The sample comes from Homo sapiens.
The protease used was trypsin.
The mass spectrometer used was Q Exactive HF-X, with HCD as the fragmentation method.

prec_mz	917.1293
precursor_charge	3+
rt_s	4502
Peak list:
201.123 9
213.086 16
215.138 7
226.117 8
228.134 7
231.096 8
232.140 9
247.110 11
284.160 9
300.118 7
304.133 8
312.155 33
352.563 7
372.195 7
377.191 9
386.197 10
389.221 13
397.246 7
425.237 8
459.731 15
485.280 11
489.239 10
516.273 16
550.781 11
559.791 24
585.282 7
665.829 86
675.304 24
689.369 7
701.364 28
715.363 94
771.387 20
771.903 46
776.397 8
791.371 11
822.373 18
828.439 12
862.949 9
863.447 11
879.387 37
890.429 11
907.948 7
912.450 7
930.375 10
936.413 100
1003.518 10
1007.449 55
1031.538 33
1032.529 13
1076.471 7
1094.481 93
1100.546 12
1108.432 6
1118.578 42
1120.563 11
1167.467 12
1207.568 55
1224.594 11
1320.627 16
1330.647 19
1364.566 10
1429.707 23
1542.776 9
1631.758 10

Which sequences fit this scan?
RYGHASVFLSPDVILSAGGFGEQEGR
Reliability: 99%

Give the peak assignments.
  201.123 internal LS
  213.086 internal PD
  232.140 y2
  300.118 internal SPD
  312.155 internal PDV
  377.191 b3
  386.197 b7(2+)
  425.237 internal PDVI
  459.731 b8(2+)
  489.239 y4
  516.273 b9(2+)
  550.781 b10-H2O(2+)
  559.791 b10(2+)
  585.282 b5
  665.829 b12(2+)
  675.304 y6
  701.364 y14-H2O(2+)
  715.363 b13(2+)
  771.387 b7
  771.903 b14(2+)
  822.373 y7
  828.439 b15(2+)
  862.949 b16-H2O(2+)
  863.447 b16-NH3(2+)
  879.387 y8
  907.948 y18-NH3(2+)
  936.413 y9
  1007.449 y10
  1031.538 b9
  1076.471 y11-H2O
  1094.481 y11
  1100.546 b10-H2O
  1118.578 b10
  1207.568 y12
  1330.647 b12
  1429.707 b13

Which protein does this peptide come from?
tRNA wybutosine-synthesizing protein 4 (LCMT2, O60294), residues 357 to 382.